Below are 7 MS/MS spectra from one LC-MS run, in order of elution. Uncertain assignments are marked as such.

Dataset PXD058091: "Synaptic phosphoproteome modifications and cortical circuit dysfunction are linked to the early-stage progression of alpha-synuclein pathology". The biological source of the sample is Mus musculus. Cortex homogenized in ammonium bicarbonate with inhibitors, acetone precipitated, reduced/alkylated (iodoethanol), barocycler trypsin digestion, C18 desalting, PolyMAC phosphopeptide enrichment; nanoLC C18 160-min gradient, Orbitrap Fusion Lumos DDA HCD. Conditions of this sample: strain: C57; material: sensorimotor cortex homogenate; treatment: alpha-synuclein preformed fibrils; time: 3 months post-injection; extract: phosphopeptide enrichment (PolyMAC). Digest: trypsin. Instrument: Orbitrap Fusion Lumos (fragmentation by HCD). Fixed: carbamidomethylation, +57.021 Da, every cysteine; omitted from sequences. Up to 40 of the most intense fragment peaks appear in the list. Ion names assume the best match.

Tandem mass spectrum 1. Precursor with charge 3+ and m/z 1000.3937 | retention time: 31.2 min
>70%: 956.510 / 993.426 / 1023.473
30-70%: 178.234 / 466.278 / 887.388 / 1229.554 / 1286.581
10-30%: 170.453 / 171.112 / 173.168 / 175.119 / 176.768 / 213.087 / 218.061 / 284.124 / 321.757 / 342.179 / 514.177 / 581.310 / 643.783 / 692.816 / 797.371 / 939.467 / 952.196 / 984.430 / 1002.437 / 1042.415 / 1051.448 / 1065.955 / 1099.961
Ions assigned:
m/z 175.12: y1+ +R
m/z 466.28: y3+ +KY
m/z 581.31: y4+ +D
m/z 797.37: y6+ +SE
m/z 1023.47: y8+ +PE
m/z 1042.42: y18++
m/z 171.11: b2+ +GL
m/z 342.18: b4+ +NG
m/z 1229.55: y10-H3PO4+
m/z 1286.58: y11-H3PO4+
m/z 643.78: y11-H3PO4++
m/z 887.39: y16-H3PO4++
m/z 993.43: y18-H3PO4++
m/z 213.09: internal PD
m/z 218.06: internal GC
m/z 284.12: internal PDA
m/z 514.18: internal PDADD
Top candidate: GLNGCDSPDPDADDSVGHS(+79.97)PESEDKYR
Confidence: probable
Elemental formula: C117H176N35O54PS | Theoretical neutral mass: 2998.1560 Da | Error: +1.1 ppm

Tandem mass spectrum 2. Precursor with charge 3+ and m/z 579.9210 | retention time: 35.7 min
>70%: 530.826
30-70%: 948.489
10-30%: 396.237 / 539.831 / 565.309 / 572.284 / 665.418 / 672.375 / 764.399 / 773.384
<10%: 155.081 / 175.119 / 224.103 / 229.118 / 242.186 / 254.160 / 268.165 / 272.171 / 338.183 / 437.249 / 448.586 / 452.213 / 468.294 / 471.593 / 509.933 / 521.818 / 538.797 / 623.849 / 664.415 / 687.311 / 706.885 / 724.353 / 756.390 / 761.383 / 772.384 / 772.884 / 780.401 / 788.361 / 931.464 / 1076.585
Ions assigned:
m/z 175.12: y1+ +R
m/z 572.28: y4+ +SYF
m/z 687.31: y5+ +D
m/z 788.36: y6+ +T
m/z 242.19: b2+ +LK
Top candidate: LKS(+79.97)PSQDNTDSYFR
Confidence: likely
Other contenders: LKSPS(+79.97)QDNTDSYFR (unlikely); LKSPSQDNT(+79.97)DSYFR (unlikely)
Positional isomers that this scan does not fully resolve.

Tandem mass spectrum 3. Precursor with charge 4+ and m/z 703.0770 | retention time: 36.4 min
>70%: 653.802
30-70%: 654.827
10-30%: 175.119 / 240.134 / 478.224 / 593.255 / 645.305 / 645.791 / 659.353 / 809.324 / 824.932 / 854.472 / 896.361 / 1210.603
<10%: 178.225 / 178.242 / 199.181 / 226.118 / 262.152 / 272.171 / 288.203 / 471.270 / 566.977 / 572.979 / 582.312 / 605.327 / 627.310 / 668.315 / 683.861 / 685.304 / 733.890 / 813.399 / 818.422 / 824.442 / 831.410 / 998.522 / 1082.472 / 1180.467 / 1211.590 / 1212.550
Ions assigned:
m/z 175.12: y1+ +R
m/z 262.15: y2+ +S
m/z 478.22: y4+ +SE
m/z 593.26: y5+ +D
m/z 809.32: y7+ +SE
m/z 896.36: y8+ +S
m/z 683.86: b12++
m/z 240.13: b2-H2O+
m/z 813.40: b7-NH3+
m/z 824.44: b15-H3PO4++
Top candidate: EKLETTQRPGPEVLS(+79.97)PASSEDSESR
Confidence: probable
Elemental formula: C112H186N33O49P | Theoretical neutral mass: 2808.2815 Da | Error: -0.9 ppm

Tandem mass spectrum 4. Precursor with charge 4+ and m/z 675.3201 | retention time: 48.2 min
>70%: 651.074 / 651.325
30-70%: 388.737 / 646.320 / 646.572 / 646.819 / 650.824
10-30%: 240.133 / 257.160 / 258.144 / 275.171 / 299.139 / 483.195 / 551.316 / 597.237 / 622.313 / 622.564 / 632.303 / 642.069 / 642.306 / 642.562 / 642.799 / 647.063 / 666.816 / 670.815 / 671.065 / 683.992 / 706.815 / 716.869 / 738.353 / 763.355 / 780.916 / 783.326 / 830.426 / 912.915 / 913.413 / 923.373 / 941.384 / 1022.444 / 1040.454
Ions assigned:
m/z 275.17: y2+ +QK
m/z 551.32: y4+ +YI
m/z 388.74: y6++ +PK
m/z 483.20: b6+
m/z 597.24: b7+ +N
m/z 783.33: b8+ +W
m/z 941.38: b10+ +GT
m/z 1040.45: b11+ +V
m/z 706.82: b14++ +KDE
m/z 763.36: b15++ +L
m/z 257.16: y2-H2O+
m/z 258.14: y2-NH3+
m/z 716.87: y12-H3PO4++
m/z 780.92: y13-H3PO4++
m/z 923.37: b10-H2O+
m/z 1022.44: b11-H2O+
m/z 912.92: b18-H3PO4++
m/z 650.82: parent-H3PO4++++
m/z 670.82: parent-H2O++++
m/z 671.07: parent-NH3++++
m/z 651.07: parent-H3PO4++++ iso1
m/z 651.33: parent-H3PO4++++ iso2
m/z 913.41: b18-H3PO4++ iso1
Top candidate: GGSGSHNWGTVKDELTES(+79.97)PKYIQK
Confidence: probable
Other contenders: GGSGSHNWGTVKDELT(+79.97)ESPKYIQK (unlikely)
Positional isomers that this scan does not fully resolve.
Elemental formula: C114H177N32O42P | Theoretical neutral mass: 2697.2436 Da | Error: +2.9 ppm

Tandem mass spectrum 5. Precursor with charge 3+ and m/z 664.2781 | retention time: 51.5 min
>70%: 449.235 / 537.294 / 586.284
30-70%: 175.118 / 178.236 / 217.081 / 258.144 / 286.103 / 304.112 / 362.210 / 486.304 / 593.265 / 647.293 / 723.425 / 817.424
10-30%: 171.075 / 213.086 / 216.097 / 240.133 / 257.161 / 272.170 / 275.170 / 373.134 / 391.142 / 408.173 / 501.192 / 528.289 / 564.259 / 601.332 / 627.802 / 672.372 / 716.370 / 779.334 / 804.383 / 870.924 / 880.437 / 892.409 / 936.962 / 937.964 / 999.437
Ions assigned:
m/z 175.12: y1+ +R
m/z 272.17: y2+ +P
m/z 723.43: y6+
m/z 362.21: y6++
m/z 586.28: y10++
m/z 304.11: b3+ +STD
m/z 537.29: y10-H3PO4++
m/z 627.80: y11-H3PO4++
m/z 171.08: b2-H2O+
m/z 286.10: b3-H2O+
Top candidate: STDMGFT(+79.97)PPSS(+79.97)PPTRPR
Confidence: possible
Other contenders: STDMGFT(+79.97)PPS(+79.97)SPPTRPR (unlikely)
Positional isomers that this scan does not fully resolve.

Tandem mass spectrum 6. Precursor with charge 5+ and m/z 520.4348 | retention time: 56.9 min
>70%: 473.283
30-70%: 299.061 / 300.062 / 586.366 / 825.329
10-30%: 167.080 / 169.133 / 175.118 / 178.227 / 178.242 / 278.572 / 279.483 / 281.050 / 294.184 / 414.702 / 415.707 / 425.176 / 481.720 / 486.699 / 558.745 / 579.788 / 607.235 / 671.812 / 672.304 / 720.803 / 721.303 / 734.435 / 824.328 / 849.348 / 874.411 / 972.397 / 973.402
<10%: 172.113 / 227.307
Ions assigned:
m/z 175.12: y1+ +R
m/z 849.35: y7+
m/z 425.18: y7++
m/z 481.72: y8++ +L
m/z 579.79: y10++ +PV
m/z 607.24: b10++
m/z 720.80: b12++ +LN
m/z 671.81: b12-H3PO4++
Top candidate: RDS(+79.97)FDDRGPSLNPVLDYDHGSR
Confidence: possible
Other contenders: RDSFDDRGPS(+79.97)LNPVLDYDHGSR (unlikely)
Positional isomers that this scan does not fully resolve.

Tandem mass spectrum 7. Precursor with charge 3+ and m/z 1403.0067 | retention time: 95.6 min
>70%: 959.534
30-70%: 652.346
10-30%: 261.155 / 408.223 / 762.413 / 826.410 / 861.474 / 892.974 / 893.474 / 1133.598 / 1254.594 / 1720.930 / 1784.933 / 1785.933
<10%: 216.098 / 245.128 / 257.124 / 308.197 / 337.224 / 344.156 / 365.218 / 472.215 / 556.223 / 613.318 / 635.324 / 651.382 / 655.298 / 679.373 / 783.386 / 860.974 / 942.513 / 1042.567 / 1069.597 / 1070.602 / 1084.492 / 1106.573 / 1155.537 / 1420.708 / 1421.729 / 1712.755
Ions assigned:
m/z 261.16: y2+ +NK
m/z 408.22: y3+ +F
m/z 652.35: y5+ +PF
m/z 959.53: y8+ +PPL
m/z 1106.57: y9+ +M(+15.99)
m/z 1784.93: y17+
m/z 892.97: y17++
m/z 216.10: b2+ +SQ
m/z 344.16: b3+ +Q
m/z 472.22: b4+ +Q
m/z 826.41: b7+ +KPE
m/z 1084.49: b9+ +EE
m/z 1155.54: b10+ +A
m/z 1254.59: b11+ +V
m/z 635.32: y5-NH3+
m/z 942.51: y8-NH3+
m/z 1042.57: y9-CH4SO+
m/z 1720.93: y17-CH4SO+
m/z 860.97: y17-CH4SO++
m/z 1712.76: b16-H3PO4+
m/z 245.13: internal PF
m/z 257.12: internal QQ
m/z 308.20: internal PPL
m/z 365.22: internal IPGP
m/z 556.22: internal PEEEA
m/z 613.32: internal PTATEI
m/z 861.47: y17-CH4SO++ iso1
m/z 893.47: y17++ iso1
m/z 1785.93: y17+ iso1
Top candidate: SQQQKPEEEAVSSSQS(+79.97)PTATEIPGPLGSGLM(+15.99)PPLPFFNK
Confidence: possible
Other contenders: SQQQKPEEEAVSSS(+79.97)QSPTATEIPGPLGSGLM(+15.99)PPLPFFNK (unlikely); SQQQKPEEEAVSS(+79.97)SQSPTATEIPGPLGSGLM(+15.99)PPLPFFNK (unlikely); SQQQKPEEEAVS(+79.97)SSQSPTATEIPGPLGSGLM(+15.99)PPLPFFNK (unlikely)
Positional isomers that this scan does not fully resolve.